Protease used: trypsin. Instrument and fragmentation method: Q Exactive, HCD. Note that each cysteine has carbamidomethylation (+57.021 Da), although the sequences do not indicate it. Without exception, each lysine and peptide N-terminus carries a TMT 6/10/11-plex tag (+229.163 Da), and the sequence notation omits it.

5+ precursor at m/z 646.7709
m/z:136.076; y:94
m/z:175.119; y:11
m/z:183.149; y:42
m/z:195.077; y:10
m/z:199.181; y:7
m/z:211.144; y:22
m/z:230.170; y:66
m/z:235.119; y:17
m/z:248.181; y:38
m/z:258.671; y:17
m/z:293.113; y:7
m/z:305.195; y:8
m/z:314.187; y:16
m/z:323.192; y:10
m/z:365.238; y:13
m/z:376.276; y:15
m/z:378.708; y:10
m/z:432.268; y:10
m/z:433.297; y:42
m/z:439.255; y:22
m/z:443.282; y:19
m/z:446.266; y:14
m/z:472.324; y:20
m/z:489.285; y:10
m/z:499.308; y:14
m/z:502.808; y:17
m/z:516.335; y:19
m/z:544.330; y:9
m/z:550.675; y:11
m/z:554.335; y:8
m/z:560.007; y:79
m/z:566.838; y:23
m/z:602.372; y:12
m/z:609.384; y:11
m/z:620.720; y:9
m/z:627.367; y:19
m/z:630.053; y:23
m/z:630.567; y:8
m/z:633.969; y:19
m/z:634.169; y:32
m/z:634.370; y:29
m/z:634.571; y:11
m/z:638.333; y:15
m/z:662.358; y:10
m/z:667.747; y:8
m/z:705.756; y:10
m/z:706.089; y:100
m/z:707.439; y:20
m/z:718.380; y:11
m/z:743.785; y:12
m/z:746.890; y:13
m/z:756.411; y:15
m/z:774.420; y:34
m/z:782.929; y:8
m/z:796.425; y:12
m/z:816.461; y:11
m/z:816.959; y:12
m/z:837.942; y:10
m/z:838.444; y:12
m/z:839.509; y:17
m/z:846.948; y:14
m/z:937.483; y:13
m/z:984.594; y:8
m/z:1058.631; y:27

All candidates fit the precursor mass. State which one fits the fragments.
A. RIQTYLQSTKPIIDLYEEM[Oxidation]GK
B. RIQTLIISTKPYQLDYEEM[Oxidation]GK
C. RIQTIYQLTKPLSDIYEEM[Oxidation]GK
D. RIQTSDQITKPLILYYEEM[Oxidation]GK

A
Match counts for b and y ions: 12 for A, 4 for B, 9 for C and 3 for D.

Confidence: highly likely
Ions assigned: 376.276 [y1]; 433.297 [y2]; 446.266 [b5++]; 502.808 [b6++]; 566.838 [b7++]; 839.509 [b10++]; 560.007 [b10+++]; 630.053 [b12+++]; 667.747 [b13+++]; 1058.631 [b14++]; 706.089 [b14+++]; 743.785 [b15+++]; 516.335 [y3-CH4SO]; 774.420 [y5-CH4SO]; 937.483 [y6-CH4SO]; 633.969 [precursor-CH4SO^5]; 439.255 [internal PIID]; 136.076 [imm(Y)]; 230.170 [whole tag]; 634.169 [precursor-CH4SO^5 M+1]; 634.370 [precursor-CH4SO^5 M+2]; 634.571 [precursor-CH4SO^5 M+3]